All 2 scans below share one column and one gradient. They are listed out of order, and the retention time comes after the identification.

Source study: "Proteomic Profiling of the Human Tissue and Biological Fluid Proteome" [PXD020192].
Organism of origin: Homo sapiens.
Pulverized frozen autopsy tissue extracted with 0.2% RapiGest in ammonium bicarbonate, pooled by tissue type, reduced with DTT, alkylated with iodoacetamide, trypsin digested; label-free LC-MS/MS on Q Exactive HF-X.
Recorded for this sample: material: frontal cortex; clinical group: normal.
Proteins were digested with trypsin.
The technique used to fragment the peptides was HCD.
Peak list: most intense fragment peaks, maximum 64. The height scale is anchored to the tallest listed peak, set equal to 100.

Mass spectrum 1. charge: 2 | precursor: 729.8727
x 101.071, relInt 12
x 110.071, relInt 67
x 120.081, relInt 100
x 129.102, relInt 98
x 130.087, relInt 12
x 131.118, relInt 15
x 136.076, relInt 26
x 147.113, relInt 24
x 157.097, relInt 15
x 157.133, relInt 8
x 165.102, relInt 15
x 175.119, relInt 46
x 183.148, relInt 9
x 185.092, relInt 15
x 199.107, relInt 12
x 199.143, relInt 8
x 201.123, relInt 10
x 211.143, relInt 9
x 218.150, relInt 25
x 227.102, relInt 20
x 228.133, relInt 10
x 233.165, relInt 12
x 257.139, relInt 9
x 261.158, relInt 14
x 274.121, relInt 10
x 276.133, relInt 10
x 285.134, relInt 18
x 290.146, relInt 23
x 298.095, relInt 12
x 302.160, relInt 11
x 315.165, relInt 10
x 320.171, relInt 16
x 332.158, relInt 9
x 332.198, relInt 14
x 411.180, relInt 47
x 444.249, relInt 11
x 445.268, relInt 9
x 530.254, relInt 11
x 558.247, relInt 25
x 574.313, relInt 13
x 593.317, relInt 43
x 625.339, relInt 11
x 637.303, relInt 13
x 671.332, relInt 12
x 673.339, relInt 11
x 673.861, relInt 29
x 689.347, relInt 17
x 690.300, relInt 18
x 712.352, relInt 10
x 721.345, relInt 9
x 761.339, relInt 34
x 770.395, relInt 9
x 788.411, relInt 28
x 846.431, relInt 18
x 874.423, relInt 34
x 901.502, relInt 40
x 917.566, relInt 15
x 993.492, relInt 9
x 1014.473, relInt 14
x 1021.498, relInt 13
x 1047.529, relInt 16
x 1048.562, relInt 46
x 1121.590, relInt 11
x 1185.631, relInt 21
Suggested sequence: LC(cam)HFIVDELNAK
Confidence: 99%
Fragment ions:
x 101.071, relInt 12, ann ?
x 110.071, relInt 67, ann immonium H
x 120.081, relInt 100, ann immonium F
x 129.102, relInt 98, ann y1-H2O+
x 130.087, relInt 12, ann y1-NH3+
x 131.118, relInt 15, ann ?
x 136.076, relInt 26, ann ?
x 147.113, relInt 24, ann y1+
x 157.097, relInt 15, ann ?
x 157.133, relInt 8, ann ?
x 165.102, relInt 15, ann ?
x 175.119, relInt 46, ann ?
x 183.148, relInt 9, ann ?
x 185.092, relInt 15, ann ?
x 199.107, relInt 12, ann ?
x 199.143, relInt 8, ann ?
x 201.123, relInt 10, ann y2-NH3+
x 211.143, relInt 9, ann ?
x 218.150, relInt 25, ann y2+
x 227.102, relInt 20, ann ?
x 228.133, relInt 10, ann int. LN
x 233.165, relInt 12, ann int. FI-CO
x 257.139, relInt 9, ann int. HF-CO
x 261.158, relInt 14, ann int. FI
x 274.121, relInt 10, ann b2+
x 276.133, relInt 10, ann ?
x 285.134, relInt 18, ann int. HF
x 290.146, relInt 23, ann ?
x 298.095, relInt 12, ann int. C(cam)H
x 302.160, relInt 11, ann ?
x 315.165, relInt 10, ann y3-NH3+
x 320.171, relInt 16, ann ?
x 332.158, relInt 9, ann ?
x 332.198, relInt 14, ann y3+
x 411.180, relInt 47, ann b3+
x 444.249, relInt 11, ann ?
x 445.268, relInt 9, ann y4+
x 530.254, relInt 11, ann a4+
x 558.247, relInt 25, ann b4+
x 574.313, relInt 13, ann y5+
x 593.317, relInt 43, ann y10++
x 625.339, relInt 11, ann ?
x 637.303, relInt 13, ann ?
x 671.332, relInt 12, ann b5+
x 673.339, relInt 11, ann y11++
x 673.861, relInt 29, ann ?
x 689.347, relInt 17, ann y6+
x 690.300, relInt 18, ann ?
x 712.352, relInt 10, ann ?
x 721.345, relInt 9, ann ?
x 761.339, relInt 34, ann ?
x 770.395, relInt 9, ann b6+
x 788.411, relInt 28, ann y7+
x 846.431, relInt 18, ann ?
x 874.423, relInt 34, ann ?
x 901.502, relInt 40, ann y8+
x 917.566, relInt 15, ann ?
x 993.492, relInt 9, ann ?
x 1014.473, relInt 14, ann b8+
x 1021.498, relInt 13, ann ?
x 1047.529, relInt 16, ann ?
x 1048.562, relInt 46, ann y9+
x 1121.590, relInt 11, ann ?
x 1185.631, relInt 21, ann y10+
RT: 69.7 min

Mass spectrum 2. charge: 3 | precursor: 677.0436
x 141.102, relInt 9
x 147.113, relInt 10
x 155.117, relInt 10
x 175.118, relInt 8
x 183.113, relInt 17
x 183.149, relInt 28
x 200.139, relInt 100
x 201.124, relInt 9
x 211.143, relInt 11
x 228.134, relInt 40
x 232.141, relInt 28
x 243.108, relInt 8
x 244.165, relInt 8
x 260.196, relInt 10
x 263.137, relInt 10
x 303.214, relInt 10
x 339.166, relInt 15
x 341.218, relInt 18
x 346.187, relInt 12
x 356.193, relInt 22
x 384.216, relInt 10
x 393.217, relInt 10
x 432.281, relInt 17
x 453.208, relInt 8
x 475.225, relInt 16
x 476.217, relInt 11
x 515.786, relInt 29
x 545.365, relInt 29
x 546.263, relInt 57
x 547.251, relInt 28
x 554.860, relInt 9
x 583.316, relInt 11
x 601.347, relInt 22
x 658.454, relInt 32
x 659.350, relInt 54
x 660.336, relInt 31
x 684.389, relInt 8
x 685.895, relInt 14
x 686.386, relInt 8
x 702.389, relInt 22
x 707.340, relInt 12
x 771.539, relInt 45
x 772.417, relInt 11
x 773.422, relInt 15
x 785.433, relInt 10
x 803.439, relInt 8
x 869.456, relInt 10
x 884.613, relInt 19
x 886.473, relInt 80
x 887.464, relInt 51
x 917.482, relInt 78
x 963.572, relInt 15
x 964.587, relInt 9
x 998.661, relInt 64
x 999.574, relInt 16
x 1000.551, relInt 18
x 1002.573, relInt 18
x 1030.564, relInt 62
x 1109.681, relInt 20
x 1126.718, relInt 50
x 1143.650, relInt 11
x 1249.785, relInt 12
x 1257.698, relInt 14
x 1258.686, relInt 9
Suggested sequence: RFSPLTTNLINLLAENGR
Confidence: 99%
Fragment ions:
x 141.102, relInt 9, ann ?
x 147.113, relInt 10, ann ?
x 155.117, relInt 10, ann ?
x 175.118, relInt 8, ann y1+
x 183.113, relInt 17, ann ?
x 183.149, relInt 28, ann ?
x 200.139, relInt 100, ann ?
x 201.124, relInt 9, ann ?
x 211.143, relInt 11, ann ?
x 228.134, relInt 40, ann ?
x 232.141, relInt 28, ann y2+
x 243.108, relInt 8, ann ?
x 244.165, relInt 8, ann ?
x 260.196, relInt 10, ann ?
x 263.137, relInt 10, ann ?
x 303.214, relInt 10, ann ?
x 339.166, relInt 15, ann ?
x 341.218, relInt 18, ann int. NLI
x 346.187, relInt 12, ann y3+
x 356.193, relInt 22, ann ?
x 384.216, relInt 10, ann ?
x 393.217, relInt 10, ann b7-H2O++
x 432.281, relInt 17, ann ?
x 453.208, relInt 8, ann ?
x 475.225, relInt 16, ann y4+
x 476.217, relInt 11, ann ?
x 515.786, relInt 29, ann b9++
x 545.365, relInt 29, ann ?
x 546.263, relInt 57, ann y5+
x 547.251, relInt 28, ann ?
x 554.860, relInt 9, ann ?
x 583.316, relInt 11, ann ?
x 601.347, relInt 22, ann b5+
x 658.454, relInt 32, ann ?
x 659.350, relInt 54, ann y6+
x 660.336, relInt 31, ann ?
x 684.389, relInt 8, ann b6-H2O+
x 685.895, relInt 14, ann b12++
x 686.386, relInt 8, ann ?
x 702.389, relInt 22, ann b6+
x 707.340, relInt 12, ann ?
x 771.539, relInt 45, ann ?
x 772.417, relInt 11, ann y7+
x 773.422, relInt 15, ann ?
x 785.433, relInt 10, ann b7-H2O+
x 803.439, relInt 8, ann b7+
x 869.456, relInt 10, ann y8-NH3+
x 884.613, relInt 19, ann ?
x 886.473, relInt 80, ann y8+
x 887.464, relInt 51, ann ?
x 917.482, relInt 78, ann b8+
x 963.572, relInt 15, ann ?
x 964.587, relInt 9, ann ?
x 998.661, relInt 64, ann ?
x 999.574, relInt 16, ann y9+
x 1000.551, relInt 18, ann ?
x 1002.573, relInt 18, ann a9+
x 1030.564, relInt 62, ann b9+
x 1109.681, relInt 20, ann ?
x 1126.718, relInt 50, ann ?
x 1143.650, relInt 11, ann b10+
x 1249.785, relInt 12, ann ?
x 1257.698, relInt 14, ann b11+
x 1258.686, relInt 9, ann ?
RT: 94.1 min